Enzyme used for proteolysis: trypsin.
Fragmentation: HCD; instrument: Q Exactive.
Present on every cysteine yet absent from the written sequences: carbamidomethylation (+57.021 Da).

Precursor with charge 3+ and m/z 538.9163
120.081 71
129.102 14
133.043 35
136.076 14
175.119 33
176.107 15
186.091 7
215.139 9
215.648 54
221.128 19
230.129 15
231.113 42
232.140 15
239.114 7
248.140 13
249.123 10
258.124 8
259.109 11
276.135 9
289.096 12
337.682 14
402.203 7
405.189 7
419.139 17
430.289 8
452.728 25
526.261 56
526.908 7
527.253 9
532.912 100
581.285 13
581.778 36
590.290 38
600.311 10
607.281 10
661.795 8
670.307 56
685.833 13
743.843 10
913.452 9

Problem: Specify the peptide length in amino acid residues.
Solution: Residues: 12.

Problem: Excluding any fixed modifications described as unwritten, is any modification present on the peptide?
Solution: The answer is no.

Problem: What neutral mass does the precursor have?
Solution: 1613.727 Da. Working: subtract the proton mass 1.00728 from the m/z, then multiply by 3.

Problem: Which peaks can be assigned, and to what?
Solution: 175.12 y1; 430.29 y3; 215.65 y3^2; 337.68 y5^2; 402.20 y6^2; 452.73 y7^2; 526.26 y8^2; 590.29 y9^2; 670.31 y10^2; 743.84 y11^2; 276.14 b2; 581.29 y9-H2O^2; 581.78 y9-NH3^2; 661.80 y10-NH3^2; 258.12 b2-H2O; 259.11 b2-NH3; 419.14 b3-NH3; 248.14 a2; 532.91 parent-H2O^3; 221.13 FT-CO internal; 231.11 FT-H2O internal; 249.12 FT internal; 289.10 CQ internal; 120.08 immonium F; 133.04 immonium C(cam)

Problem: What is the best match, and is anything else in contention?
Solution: QFCQFTEEDVRR
Match confidence: high